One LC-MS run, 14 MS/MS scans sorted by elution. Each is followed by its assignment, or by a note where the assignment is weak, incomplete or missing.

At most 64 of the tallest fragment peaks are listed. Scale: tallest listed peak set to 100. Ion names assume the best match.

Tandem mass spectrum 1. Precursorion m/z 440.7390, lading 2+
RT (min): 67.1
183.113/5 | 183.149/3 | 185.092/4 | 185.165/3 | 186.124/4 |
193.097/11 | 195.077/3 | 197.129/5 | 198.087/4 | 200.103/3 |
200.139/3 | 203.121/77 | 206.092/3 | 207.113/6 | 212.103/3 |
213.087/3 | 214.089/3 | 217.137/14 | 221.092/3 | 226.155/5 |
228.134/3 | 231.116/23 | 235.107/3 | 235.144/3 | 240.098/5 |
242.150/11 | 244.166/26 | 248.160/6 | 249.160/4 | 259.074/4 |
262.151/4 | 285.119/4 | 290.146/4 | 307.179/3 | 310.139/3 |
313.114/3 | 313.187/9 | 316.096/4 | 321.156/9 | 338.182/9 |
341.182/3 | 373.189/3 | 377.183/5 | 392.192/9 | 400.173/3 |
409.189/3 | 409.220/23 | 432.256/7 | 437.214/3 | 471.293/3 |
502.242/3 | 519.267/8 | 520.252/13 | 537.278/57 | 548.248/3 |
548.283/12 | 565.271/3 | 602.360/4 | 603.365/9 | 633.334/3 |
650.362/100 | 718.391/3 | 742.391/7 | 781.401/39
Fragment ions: y2 (338.18); y3 (409.22); y4 (537.28); y5 (650.36); y6 (781.40); b2 (231.12); y2-NH3 (321.16); y3-NH3 (392.19); y4-H2O (519.27); y4-NH3 (520.25); y5-NH3 (633.33); a2 (203.12); int(QA) (200.10); int(AY-CO) (207.11); int(AY) (235.11); int(IQ) (242.15); int(IQA) (313.19); int(MIQ) (373.19)
Best candidate: VMIQAYR (prob. 0.99)
Mods: none; Protein match: 4-hydroxy-3-methylbut-2-en-1-yl diphosphate synthase (flavodoxin) (ispG, Q8KG23); Protein positions: 277-283; Protein's organism: Chlorobaculum tepidum

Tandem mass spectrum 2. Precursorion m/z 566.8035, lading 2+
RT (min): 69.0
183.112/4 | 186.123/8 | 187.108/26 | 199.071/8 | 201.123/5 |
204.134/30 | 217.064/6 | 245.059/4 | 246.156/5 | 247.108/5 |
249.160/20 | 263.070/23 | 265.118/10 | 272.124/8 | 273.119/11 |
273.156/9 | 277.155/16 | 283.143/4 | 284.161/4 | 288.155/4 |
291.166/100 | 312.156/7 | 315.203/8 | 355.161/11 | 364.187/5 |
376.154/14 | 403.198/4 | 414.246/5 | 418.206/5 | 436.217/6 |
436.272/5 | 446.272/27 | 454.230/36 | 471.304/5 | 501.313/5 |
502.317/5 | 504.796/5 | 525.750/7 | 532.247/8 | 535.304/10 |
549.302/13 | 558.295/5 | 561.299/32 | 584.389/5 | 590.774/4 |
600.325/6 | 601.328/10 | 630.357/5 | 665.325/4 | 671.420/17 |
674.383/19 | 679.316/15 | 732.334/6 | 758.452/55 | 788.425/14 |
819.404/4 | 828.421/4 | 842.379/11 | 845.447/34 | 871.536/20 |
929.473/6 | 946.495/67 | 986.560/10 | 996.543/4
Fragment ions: y2 (246.16); y4 (446.27); y5 (561.30); y6 (674.38); y7 (788.43); y8 (845.45); y9 (946.50); b2 (187.11); b3 (288.16); y8-NH3 (828.42); y9-NH3 (929.47); int(TGN) (273.12)
Best candidate: SVTGNLDTVAR (prob. 0.99)
Mods: none; Protein match: Endoribonuclease L-PSP/chorismate mutase-like domain-containing protein (CT1173, Q8KD81); Protein positions: 82-92; Protein's organism: Chlorobaculum tepidum
Another precursor seems to contribute: EYYFNDAGR, 2+, precursor 567.75. Ions: y4 (418.21); y5 (532.25); y6 (679.32); y7 (842.38)

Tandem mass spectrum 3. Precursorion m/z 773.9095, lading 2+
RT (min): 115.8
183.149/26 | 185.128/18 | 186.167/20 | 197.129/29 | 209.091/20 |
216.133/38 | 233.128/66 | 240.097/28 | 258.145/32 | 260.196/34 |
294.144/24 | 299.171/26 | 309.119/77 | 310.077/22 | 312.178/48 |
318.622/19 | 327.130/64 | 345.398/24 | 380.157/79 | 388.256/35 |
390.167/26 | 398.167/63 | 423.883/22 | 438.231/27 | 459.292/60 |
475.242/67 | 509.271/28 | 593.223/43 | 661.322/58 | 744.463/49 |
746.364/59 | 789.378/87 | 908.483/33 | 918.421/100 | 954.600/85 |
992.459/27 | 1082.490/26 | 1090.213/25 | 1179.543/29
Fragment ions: y2 (260.20); y3 (388.26); y4 (459.29); y7 (744.46); y9 (954.60); b2 (216.13); b5 (593.22); b3-CH4SO (299.17)
Best candidate: SKM[Oxidation]DDPIATIAQLK (prob. 0.90)
Mods: oxidation on M3; Protein match: Aconitate hydratase B (acn, Q8KEY9); Protein positions: 207-220; Protein's organism: Chlorobaculum tepidum

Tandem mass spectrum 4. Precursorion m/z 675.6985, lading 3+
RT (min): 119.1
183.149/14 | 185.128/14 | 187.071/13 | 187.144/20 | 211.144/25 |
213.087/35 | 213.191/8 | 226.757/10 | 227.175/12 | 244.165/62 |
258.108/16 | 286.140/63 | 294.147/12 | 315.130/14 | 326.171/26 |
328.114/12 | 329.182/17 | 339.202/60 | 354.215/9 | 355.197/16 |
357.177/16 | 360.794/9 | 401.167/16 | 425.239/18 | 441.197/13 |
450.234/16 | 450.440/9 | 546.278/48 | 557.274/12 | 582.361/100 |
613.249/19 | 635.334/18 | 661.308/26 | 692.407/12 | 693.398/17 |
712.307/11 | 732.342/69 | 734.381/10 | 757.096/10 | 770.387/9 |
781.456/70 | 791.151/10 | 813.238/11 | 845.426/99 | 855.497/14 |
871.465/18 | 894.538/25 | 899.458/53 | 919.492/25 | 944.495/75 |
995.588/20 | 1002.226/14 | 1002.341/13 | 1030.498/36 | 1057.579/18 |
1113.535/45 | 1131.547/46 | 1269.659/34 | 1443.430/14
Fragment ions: y2 (244.17); y5 (582.36); y7 (781.46); y8 (894.54); y9 (995.59); b9 (899.46); b9++ (450.23); b10 (1030.50); b11 (1131.55); y3-H2O (354.22); y3-NH3 (355.20); y6-NH3 (693.40); b11-H2O (1113.54); b11-H2O++ (557.27); a9 (871.47); int(QPL) (339.20)
Best candidate: ASSESRPALMTIAQPLQPK (prob. 0.90)
Mods: none; Protein match: SPOR domain-containing protein (CT1496, Q8KCC6); Protein positions: 129-147; Protein's organism: Chlorobaculum tepidum
Another precursor seems to contribute: VADALGDDPDIVIADAHYR, 3+, precursor 676.00. Ions: b3 (286.14); b4 (357.18); y4 (546.28); y5 (661.31); y6 (732.34); y7 (845.43); y8 (944.50); y9 (1057.58); y11 (1269.66)

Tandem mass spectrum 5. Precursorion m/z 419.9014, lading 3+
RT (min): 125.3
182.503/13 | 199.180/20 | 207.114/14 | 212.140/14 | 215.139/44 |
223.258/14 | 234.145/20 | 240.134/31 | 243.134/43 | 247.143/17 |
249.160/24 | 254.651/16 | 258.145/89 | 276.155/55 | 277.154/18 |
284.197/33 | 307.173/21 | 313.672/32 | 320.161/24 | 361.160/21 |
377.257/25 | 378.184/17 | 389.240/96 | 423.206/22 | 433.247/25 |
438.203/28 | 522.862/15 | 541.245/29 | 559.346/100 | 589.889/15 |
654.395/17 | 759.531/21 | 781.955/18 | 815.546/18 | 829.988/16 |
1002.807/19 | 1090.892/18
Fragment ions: y2 (276.16); y3 (389.24); y5 (559.35); b3 (423.21); y2-H2O (258.15); int(GIL) (284.20)
Best candidate: MKYLYGILEK (prob. 0.90)
Mods: none; Protein match: Small ribosomal subunit protein uS4 (rpsD, P59129); Protein positions: 58-67; Protein's organism: Chlorobaculum tepidum

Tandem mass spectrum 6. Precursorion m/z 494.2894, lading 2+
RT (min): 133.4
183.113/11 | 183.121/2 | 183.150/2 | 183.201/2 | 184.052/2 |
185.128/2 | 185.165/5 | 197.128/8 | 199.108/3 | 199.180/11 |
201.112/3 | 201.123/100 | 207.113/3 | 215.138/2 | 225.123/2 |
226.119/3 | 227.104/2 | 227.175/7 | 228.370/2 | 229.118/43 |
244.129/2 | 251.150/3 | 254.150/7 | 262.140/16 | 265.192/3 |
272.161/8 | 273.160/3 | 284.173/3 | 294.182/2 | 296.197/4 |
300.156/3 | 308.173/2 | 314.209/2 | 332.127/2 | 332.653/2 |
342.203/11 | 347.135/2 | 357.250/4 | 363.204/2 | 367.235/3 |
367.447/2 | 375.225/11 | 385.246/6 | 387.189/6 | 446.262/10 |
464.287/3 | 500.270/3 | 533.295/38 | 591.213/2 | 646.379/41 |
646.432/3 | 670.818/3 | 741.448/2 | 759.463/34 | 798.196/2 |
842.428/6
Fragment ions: y2 (262.14); y3 (375.23); y4 (446.26); y5 (533.30); y6 (646.38); y7 (759.46); b2 (229.12); b3 (342.20); y2-H2O (244.13); y7-H2O (741.45); a2 (201.12); a3 (314.21); int(AL) (185.13); int(LL-CO) (199.18); int(LL) (227.18); int(LSA-H2O) (254.15); int(LSA) (272.16); int(ALD) (300.16); int(LLSA) (385.25); int(SALD) (387.19)
Best candidate: DLLLSALDK (prob. 0.99)
Mods: none; Protein match: Magnesium transporter MgtE (mgtE, Q8KBD4); Protein positions: 186-194; Protein's organism: Chlorobaculum tepidum

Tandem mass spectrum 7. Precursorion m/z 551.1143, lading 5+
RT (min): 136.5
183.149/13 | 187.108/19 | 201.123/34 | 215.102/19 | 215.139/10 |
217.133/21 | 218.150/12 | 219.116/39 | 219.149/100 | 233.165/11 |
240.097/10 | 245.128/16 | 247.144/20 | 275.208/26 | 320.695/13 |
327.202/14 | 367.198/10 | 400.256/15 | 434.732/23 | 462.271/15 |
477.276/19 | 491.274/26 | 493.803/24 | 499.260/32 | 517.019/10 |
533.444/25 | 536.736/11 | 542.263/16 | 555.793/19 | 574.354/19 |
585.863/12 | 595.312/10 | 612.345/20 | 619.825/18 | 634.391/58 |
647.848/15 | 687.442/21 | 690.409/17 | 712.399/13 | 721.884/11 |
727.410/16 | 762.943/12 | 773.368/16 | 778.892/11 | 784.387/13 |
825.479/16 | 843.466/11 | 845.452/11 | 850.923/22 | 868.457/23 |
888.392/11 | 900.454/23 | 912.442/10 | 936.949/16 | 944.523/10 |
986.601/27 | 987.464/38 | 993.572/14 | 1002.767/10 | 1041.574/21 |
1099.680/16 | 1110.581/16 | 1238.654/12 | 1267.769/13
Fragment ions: y2 (275.21); y5 (574.35); y6 (687.44); y9 (986.60); y9++ (493.80); y10 (1099.68); y11++ (585.86); y12 (1267.77); y12++ (634.39); y14++ (762.94); y19++ (1041.57); b2 (247.14); a2 (219.15); int(PTK) (327.20); int(PPFAE) (542.26)
Best candidate: VFPTKPPFAEIEQPAIGNKIEAVKK (prob. 0.90)
Mods: none; Protein match: Heterodisulfide reductase, subunit A/hydrogenase, delta subunit, putative (CT0867, Q8KE25); Protein positions: 186-210; Protein's organism: Chlorobaculum tepidum

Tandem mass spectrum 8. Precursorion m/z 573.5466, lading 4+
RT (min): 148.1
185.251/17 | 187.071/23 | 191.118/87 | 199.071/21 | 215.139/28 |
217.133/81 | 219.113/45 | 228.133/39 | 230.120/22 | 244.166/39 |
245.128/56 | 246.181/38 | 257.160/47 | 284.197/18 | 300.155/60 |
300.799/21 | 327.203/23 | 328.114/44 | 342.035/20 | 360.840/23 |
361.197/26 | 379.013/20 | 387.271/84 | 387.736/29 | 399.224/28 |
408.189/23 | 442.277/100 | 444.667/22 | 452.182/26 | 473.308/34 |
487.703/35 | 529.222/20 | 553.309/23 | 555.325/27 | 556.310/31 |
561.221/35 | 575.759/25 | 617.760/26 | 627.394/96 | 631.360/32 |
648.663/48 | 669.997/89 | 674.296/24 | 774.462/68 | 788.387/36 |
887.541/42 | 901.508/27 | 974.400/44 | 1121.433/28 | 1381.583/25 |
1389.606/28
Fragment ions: y4 (442.28); y6 (627.39); y7 (774.46); y7++ (387.74); y8 (887.54); y10++ (553.31); y18+++ (670.00); b3 (284.20); y2-NH3 (257.16); int(PDD) (328.11)
Best candidate: LGIPDDHAFGYAM[Oxidation]LFGKPAVR (prob. 0.90)
Mods: oxidation on M13; Protein match: Nitroreductase family protein (CT1150, Q8KDA4); Protein positions: 239-259; Protein's organism: Chlorobaculum tepidum

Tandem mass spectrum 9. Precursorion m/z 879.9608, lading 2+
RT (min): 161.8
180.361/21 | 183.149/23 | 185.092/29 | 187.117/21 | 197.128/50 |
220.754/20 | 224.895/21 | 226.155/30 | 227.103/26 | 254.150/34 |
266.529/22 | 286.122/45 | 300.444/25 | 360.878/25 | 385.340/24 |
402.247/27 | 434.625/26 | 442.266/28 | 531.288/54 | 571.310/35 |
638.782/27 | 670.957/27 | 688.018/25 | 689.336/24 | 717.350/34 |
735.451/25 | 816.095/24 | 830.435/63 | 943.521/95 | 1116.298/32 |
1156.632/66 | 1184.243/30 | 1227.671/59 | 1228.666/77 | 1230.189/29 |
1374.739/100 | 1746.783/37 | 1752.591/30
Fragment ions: y3 (402.25); y4 (531.29); y7 (830.44); y8 (943.52); y10 (1156.63); y11 (1227.67); y12 (1374.74); b3 (286.12); int(GPV) (254.15); y11 isotope (1228.67)
Best candidate: MGPVFANVILADEINR (prob. 0.99)
Mods: none; Protein match: Magnesium chelatase, subunit I, putative (CT0063, Q8KGA5); Protein positions: 108-123; Protein's organism: Chlorobaculum tepidum

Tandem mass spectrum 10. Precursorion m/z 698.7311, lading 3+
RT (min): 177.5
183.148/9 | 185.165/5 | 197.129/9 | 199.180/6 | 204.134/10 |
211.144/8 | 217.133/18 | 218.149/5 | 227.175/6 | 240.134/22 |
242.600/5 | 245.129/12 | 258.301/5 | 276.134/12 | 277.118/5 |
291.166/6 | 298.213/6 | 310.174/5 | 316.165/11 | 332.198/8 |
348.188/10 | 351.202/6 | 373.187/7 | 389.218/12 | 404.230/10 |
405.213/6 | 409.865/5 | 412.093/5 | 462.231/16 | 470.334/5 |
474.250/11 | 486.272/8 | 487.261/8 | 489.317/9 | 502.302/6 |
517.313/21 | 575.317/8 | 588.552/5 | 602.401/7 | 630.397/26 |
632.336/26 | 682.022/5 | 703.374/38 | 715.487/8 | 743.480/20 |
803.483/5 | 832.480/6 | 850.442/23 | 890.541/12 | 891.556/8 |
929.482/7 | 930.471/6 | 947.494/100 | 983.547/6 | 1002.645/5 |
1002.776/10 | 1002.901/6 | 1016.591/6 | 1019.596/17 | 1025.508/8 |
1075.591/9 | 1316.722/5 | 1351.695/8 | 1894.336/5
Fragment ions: y2 (204.13); y3 (291.17); y4 (348.19); y5 (462.23); y6 (575.32); y7 (632.34); y8 (703.37); y9 (850.44); y10 (947.49); y10++ (474.25); y11 (1075.59); y13 (1351.70); y19++ (983.55); b4 (404.23); b5 (517.31); b6 (630.40); b7 (743.48); b8 (890.54); b9 (1019.60); y10-H2O (929.48); y10-NH3 (930.47); b3-NH3 (316.17); a5 (489.32); a6 (602.40); a7 (715.49); int(LL-CO) (199.18); int(PF-CO) (217.13); int(LL) (227.18); int(PF) (245.13); int(GFA) (276.13); int(FE) (277.12); int(ALL) (298.21); int(FAL) (332.20); int(PFAG) (373.19); int(GFAL) (389.22); int(FEK) (405.21); int(PFAGI) (486.27)
Best candidate: KGFALLLFEKPFAGINGSGK (prob. 0.99)
Mods: none; Protein match: Glutamine synthetase (glnA, Q8KCK4); Protein positions: 309-328; Protein's organism: Chlorobaculum tepidum

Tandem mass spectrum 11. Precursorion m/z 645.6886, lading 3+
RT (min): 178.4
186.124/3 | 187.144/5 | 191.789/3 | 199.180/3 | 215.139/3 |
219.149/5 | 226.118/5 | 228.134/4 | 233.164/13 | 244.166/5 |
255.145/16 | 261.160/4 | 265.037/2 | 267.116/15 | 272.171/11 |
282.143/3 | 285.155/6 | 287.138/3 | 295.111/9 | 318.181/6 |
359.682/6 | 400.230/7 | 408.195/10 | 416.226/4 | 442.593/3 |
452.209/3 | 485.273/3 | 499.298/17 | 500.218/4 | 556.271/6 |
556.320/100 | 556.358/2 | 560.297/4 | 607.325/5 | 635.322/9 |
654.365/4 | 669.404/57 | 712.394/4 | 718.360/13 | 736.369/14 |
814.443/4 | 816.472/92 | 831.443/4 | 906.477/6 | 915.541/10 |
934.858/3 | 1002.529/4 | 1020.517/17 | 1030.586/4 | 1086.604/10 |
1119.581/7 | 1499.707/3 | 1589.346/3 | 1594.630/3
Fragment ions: y2 (272.17); y3 (400.23); y4 (499.30); y5 (556.32); y6 (669.40); y7 (816.47); y8 (915.54); y10 (1086.60); b2 (295.11); b3 (408.20); b6 (635.32); b7 (736.37); b9 (906.48); b10 (1020.52); b11 (1119.58); y2-NH3 (255.15); b7-H2O (718.36); b8-H2O (831.44); a2 (267.12); a6 (607.33); int(LT-CO) (187.14); int(LT) (215.14); int(QP) (226.12); int(VQ) (228.13); int(FL-CO) (233.16); int(FL) (261.16); int(LGN) (285.16); int(FLG) (318.18)
Best candidate: M[Oxidation]FLGGLTLGNVFIGVQPR (prob. 0.99)
Mods: oxidation on M1; Protein match: magnesium chelatase (CT1955, H2VFJ5); Protein positions: 543-560; Protein's organism: Chlorobaculum tepidum

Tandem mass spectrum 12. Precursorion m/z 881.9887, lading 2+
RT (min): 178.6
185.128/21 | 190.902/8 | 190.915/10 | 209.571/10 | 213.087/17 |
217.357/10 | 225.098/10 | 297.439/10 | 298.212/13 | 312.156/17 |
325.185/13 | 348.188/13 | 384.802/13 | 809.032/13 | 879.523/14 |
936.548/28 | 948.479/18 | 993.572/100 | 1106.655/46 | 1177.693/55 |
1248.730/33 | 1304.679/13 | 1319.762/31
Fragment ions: y7 (879.52); y8 (936.55); y9 (993.57); y10 (1106.66); y11 (1177.69); y12 (1248.73); y13 (1319.76); int(AI) (185.13)
Best candidate: GGISEAAAIGGLLTTLYR (prob. 0.90)
Mods: none; Protein match: CHAD domain-containing protein (CT0884, Q8KE09); Protein positions: 472-489; Protein's organism: Chlorobaculum tepidum

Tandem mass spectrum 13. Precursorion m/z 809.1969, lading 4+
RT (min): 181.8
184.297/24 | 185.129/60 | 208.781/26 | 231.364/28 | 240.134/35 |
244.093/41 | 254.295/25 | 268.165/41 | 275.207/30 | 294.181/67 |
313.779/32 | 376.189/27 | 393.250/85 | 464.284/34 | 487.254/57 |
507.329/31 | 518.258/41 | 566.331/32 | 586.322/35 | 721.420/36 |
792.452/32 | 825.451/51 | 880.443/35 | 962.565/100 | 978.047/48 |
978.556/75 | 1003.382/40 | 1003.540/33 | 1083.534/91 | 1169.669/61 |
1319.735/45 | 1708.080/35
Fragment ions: y2 (275.21); y6 (721.42); y7 (792.45); y9 (962.57); y19++ (978.05); b2 (185.13); b5 (518.26); int(PAV) (268.17); int(PAVLNA) (566.33); y19++ isotope (978.56)
Best candidate: LAFDALKAGQTYPAVLNAANEIAVAAFLDKK (prob. 0.60)

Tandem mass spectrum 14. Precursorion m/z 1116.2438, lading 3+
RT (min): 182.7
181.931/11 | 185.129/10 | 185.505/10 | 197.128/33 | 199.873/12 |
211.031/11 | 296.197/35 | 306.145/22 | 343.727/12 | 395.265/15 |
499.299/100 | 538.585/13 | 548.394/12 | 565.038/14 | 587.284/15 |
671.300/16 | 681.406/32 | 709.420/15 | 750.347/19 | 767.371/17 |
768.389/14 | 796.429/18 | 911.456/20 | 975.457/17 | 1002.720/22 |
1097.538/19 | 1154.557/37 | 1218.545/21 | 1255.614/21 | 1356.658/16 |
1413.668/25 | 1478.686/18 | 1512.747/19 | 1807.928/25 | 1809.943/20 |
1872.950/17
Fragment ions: y4 (499.30); y8 (975.46); b3 (306.15); b7 (767.37); y6-CH4SO (681.41); y7-CH4SO (796.43); y8-CH4SO (911.46); y9-CH4SO (1097.54); y10-CH4SO (1154.56); y11-CH4SO (1255.61); y12-CH4SO (1356.66); y13-CH4SO (1413.67); y14-CH4SO (1512.75); y17-CH4SO (1807.93); b6-NH3 (587.28); b7-NH3 (750.35); int(VPV) (296.20); int(PALI) (395.27)
Best candidate: SAFLANYPALIASGVPVVVGTTGWDDVM[Oxidation]PQVR (prob. 0.60)

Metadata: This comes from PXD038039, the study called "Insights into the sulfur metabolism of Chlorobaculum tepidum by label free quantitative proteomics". The sample was prepared from Chlorobaculum tepidum TLS. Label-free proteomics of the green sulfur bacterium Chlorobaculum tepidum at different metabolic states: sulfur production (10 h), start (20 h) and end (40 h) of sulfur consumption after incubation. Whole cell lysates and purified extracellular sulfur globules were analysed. The sample: material: whole cell lysate; time: 40 hours post incubation. The proteins had been digested by trypsin. The experiment used HCD for fragmentation.